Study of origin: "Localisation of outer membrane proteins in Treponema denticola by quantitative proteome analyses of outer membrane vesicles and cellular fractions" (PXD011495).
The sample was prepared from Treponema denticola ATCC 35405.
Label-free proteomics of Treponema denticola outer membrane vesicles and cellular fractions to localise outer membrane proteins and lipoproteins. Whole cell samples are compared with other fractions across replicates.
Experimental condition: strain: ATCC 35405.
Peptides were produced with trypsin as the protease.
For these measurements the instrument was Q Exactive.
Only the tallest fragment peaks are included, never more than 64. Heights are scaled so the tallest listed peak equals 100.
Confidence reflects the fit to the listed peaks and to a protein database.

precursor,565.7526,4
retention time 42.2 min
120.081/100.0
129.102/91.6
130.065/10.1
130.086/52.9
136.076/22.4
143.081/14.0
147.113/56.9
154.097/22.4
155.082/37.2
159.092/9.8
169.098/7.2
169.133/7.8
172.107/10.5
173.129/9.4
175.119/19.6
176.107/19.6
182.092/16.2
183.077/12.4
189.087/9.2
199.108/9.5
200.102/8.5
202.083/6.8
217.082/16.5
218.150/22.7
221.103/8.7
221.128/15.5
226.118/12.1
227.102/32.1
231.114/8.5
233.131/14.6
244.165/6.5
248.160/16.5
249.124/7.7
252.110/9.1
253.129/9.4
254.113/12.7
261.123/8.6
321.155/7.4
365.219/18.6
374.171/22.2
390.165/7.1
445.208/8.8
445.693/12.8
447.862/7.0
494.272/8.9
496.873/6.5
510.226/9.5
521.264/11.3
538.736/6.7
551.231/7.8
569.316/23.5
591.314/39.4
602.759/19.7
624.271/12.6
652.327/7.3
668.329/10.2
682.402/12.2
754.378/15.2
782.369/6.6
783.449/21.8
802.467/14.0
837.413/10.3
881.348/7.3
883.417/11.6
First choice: QAAAGENHEWQHM(ox)YPEFAK
Reliability: probable
Mods: oxidation on M13
Elemental formula: C100H138N28O31S
Theoretical neutral mass: 2258.9804 Da
Error: +0.4 ppm
Matched intensity: 62%
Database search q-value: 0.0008
Protein: Rubrerythrin (TDE_0434, Q73QK9)
Protein positions: 89-107
Species: Treponema denticola
Observed mass: 2258.981 Da
Stretches of unproven order: Q1-A2, A3-M13, P15-E16
Peak annotations:
120.081	imm F
129.102	y1-H2O
130.086	y1-NH3
136.076	imm Y
143.081	internal-AA
147.113	y1
159.092	imm W
172.107	a2
182.092	b2-H2O
183.077	b2-NH3
199.108	internal-PE-CO
200.102	b2
218.150	y2
227.102	internal-PE
252.110	internal-NH
253.129	b3-H2O
254.113	b3-NH3
261.123	internal-YP
365.219	y3
374.171	internal-PEF
390.165	internal-YPE
445.208	internal-PEFA
445.693	b9-H2O^2+
510.226	b6-H2O
538.736	b10-H2O^2+
591.314	y5
602.759	b11-H2O^2+
624.271	b7-H2O
754.378	y6
837.413	y7-CH4SO